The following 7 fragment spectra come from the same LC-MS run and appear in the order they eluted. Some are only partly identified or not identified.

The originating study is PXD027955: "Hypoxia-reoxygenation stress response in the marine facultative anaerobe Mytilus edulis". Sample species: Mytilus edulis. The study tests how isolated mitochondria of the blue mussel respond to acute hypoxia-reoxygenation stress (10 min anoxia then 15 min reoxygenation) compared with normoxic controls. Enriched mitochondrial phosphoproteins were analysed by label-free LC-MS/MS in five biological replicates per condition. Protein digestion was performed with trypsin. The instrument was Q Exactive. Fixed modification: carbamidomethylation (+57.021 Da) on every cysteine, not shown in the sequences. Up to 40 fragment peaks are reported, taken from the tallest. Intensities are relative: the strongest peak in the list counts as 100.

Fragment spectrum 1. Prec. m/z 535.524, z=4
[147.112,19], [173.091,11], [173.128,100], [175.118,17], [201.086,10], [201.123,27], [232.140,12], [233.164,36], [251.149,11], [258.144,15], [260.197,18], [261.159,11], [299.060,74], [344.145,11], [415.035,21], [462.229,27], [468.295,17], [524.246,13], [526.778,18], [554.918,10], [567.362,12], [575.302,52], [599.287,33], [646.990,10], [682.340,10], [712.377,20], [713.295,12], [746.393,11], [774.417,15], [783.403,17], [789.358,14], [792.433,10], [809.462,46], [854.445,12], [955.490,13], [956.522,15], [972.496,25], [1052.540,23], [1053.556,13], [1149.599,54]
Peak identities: 173.091 -> internal TA, 173.128 -> a2, 175.118 -> y1, 201.086 -> internal AE, 201.123 -> b2, 232.140 -> y2, 251.149 -> internal LH, 462.229 -> y4, 526.778 -> y10++, 575.302 -> y11++, 599.287 -> y5, 712.377 -> y6, 783.403 -> y7, 854.445 -> y8, 955.490 -> y9, 1052.540 -> y10, 1149.599 -> y11
Suggested sequence: SIAEQVSHHPPTAALHTEGR picked at isotope +1
Probability correct: 98%
Lower-ranked matches: none in contention
Modified residues: none
Intensity explained: 51%
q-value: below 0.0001

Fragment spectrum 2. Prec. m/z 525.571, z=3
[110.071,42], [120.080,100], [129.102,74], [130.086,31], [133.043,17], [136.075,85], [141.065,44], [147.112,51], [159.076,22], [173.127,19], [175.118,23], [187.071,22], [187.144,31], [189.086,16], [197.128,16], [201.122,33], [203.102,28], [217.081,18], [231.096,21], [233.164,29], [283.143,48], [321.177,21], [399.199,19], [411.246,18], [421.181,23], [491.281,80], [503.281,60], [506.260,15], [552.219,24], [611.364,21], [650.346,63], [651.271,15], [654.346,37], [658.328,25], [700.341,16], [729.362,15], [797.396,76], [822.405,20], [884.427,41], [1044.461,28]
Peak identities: 110.071 -> imm H, 129.102 -> y1-H2O, 130.086 -> y1-NH3, 133.043 -> imm C(cam), 147.112 -> y1, 159.076 -> a2, 187.071 -> b2, 399.199 -> y7++, 421.181 -> internal PGHE, 506.260 -> y4, 552.219 -> internal PGHEM, 700.341 -> y6, 797.396 -> y7, 884.427 -> y8, 1044.461 -> y9
Suggested sequence: ADLTECSPGHEMVK picked at isotope +1
Probability correct: 99%
Lower-ranked matches: none in contention
Modified residues: only the fixed ones
Intensity explained: 36%
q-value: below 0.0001

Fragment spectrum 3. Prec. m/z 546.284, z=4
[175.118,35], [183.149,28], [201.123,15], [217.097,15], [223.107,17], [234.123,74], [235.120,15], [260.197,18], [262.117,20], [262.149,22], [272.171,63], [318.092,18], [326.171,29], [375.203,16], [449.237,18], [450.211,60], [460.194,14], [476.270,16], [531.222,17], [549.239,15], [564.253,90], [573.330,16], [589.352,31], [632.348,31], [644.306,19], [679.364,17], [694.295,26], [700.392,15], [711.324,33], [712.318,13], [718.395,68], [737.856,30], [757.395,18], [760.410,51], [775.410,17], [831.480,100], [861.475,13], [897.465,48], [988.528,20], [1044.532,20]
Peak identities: 175.118 -> y1, 217.097 -> y4-NH3++, 262.149 -> y2, 326.171 -> internal PID, 375.203 -> internal IFN, 450.211 -> y4, 460.194 -> b4-H2O, 531.222 -> b5-H2O, 549.239 -> b5, 564.253 -> y5, 644.306 -> b6-H2O, 679.364 -> b12++, 694.295 -> y6-NH3, 711.324 -> y6, 757.395 -> b7-H2O, 760.410 -> y13++, 775.410 -> b7
Suggested sequence: ENPHAIIKEPIDIFNGMSR picked at isotope +1
Probability correct: 99%
Lower-ranked matches: none in contention
Modified residues: none
Intensity explained: 41%
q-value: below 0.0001

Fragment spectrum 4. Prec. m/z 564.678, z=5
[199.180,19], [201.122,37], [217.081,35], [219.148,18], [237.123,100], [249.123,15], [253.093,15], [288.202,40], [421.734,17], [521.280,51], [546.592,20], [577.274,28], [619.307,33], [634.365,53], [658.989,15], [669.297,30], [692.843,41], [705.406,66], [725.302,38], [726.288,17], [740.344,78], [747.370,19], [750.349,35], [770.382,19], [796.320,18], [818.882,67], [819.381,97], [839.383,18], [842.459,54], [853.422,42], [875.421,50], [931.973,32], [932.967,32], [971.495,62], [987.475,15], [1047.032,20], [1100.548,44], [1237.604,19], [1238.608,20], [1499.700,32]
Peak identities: 201.122 -> b2, 217.081 -> internal SE, 249.123 -> internal FT, 253.093 -> internal HD, 421.734 -> y7++, 521.280 -> y4, 619.307 -> y10++, 634.365 -> y5, 692.843 -> y11++, 705.406 -> y6, 750.349 -> y12++, 818.882 -> y13++, 819.381 -> y13++ 13C, 842.459 -> y7, 875.421 -> y14++, 931.973 -> y15++, 971.495 -> y8, 987.475 -> y16-NH3++, 1100.548 -> y9, 1237.604 -> y10, 1238.608 -> y10 13C, 1499.700 -> y12
Suggested sequence: VTYSEFTQLIHDFHEEHALQAFR picked at isotope +1
Probability correct: 98%
Lower-ranked matches: none in contention
Modified residues: none
Intensity explained: 61%
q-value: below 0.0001

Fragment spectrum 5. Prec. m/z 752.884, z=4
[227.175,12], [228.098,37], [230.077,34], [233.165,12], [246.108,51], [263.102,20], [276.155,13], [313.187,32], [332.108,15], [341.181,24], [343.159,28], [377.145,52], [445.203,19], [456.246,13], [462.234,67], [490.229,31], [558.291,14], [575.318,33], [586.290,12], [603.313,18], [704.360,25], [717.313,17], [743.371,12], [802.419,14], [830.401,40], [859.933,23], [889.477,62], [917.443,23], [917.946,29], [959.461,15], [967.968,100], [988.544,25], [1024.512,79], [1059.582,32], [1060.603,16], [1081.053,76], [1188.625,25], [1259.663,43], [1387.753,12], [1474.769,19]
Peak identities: 227.175 -> internal IL, 228.098 -> b3-H2O, 230.077 -> internal DN, 246.108 -> b3, 263.102 -> internal FD, 276.155 -> y2, 332.108 -> internal TDD, 341.181 -> b4-H2O, 343.159 -> internal DNI, 377.145 -> internal FDN, 445.203 -> y3-NH3, 456.246 -> internal DNIL, 462.234 -> y3, 490.229 -> internal IFDN, 558.291 -> y4-NH3, 575.318 -> y4, 704.360 -> y5, 717.313 -> b7-H2O, 802.419 -> y14++, 830.401 -> b8-H2O, 859.933 -> y15++, 889.477 -> y7, 917.443 -> y16++, 917.946 -> y16++ 13C, 959.461 -> y17-NH3++, 967.968 -> y17++, 988.544 -> y8, 1024.512 -> y18++, 1059.582 -> y9, 1081.053 -> y19++, 1188.625 -> y10, 1259.663 -> y11, 1387.753 -> y12
Suggested sequence: SGTIFDNILITDDESKAEAVGKELWEK
Probability correct: 75%
Lower-ranked matches: something else (confidence 25%)

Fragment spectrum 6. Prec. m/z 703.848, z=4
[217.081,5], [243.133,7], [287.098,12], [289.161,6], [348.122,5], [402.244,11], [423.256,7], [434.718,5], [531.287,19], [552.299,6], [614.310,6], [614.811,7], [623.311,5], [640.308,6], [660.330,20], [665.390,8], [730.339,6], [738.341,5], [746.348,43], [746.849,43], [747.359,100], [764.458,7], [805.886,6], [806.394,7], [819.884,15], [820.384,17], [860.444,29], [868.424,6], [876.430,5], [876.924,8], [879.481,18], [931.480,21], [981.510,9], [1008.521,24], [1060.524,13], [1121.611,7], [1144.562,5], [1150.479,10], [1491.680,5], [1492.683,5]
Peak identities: 217.081 -> internal SE, 243.133 -> internal LE, 289.161 -> y2, 348.122 -> internal TMD, 402.244 -> y3, 434.718 -> b7++, 531.287 -> y4, 614.310 -> b10-H2O++, 614.811 -> b10-H2O++ 13C, 623.311 -> b10++, 640.308 -> internal PEHYL, 660.330 -> y5, 730.339 -> y6-NH3, 746.348 -> b12++, 746.849 -> b12++ 13C, 747.359 -> y6, 819.884 -> b13++, 820.384 -> b13++ 13C, 860.444 -> y7, 868.424 -> b7, 876.430 -> b14++, 876.924 -> b14++ 13C, 931.480 -> y8, 981.510 -> b8, 1060.524 -> y9, 1144.562 -> b9, 1491.680 -> b12, 1492.683 -> b12 13C
Suggested sequence: NVKPEHYLYTMDFLEAISEELNR picked at isotope +1
Probability correct: 99%
Lower-ranked matches: none in contention
Modified residues: none
Intensity explained: 79%
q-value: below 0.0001

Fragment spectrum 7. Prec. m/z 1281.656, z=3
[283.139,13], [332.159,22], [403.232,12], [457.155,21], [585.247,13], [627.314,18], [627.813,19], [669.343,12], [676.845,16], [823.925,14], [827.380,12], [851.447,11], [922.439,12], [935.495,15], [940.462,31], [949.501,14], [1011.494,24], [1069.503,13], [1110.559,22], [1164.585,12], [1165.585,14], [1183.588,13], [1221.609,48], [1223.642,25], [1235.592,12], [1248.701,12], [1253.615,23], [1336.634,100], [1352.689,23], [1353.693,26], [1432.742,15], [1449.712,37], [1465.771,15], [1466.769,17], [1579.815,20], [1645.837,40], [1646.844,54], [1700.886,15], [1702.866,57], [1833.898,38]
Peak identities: 283.139 -> internal NPA, 332.159 -> internal PAY, 457.155 -> internal PDED, 585.247 -> internal PDEDK, 627.314 -> b11++, 627.813 -> b11++ 13C, 676.845 -> b12++, 827.380 -> b7, 922.439 -> b8-H2O, 940.462 -> b8, 949.501 -> y8, 1069.503 -> b9, 1164.585 -> y10, 1165.585 -> y10 13C, 1221.609 -> y11, 1235.592 -> b11-H2O, 1253.615 -> b11, 1336.634 -> y12, 1352.689 -> b12, 1353.693 -> b12 13C, 1449.712 -> y13, 1465.771 -> b13, 1466.769 -> b13 13C, 1579.815 -> b14, 1645.837 -> y15, 1646.844 -> y15 13C, 1702.866 -> y16, 1833.898 -> y17
Suggested sequence: ELPDEDKIELAVINPAYVMGPVIN[Deamidated]GSQCTSLEIVK
Probability correct: 90%
Lower-ranked matches: none in contention
Modified residues: deamidation on N24
Intensity explained: 80%
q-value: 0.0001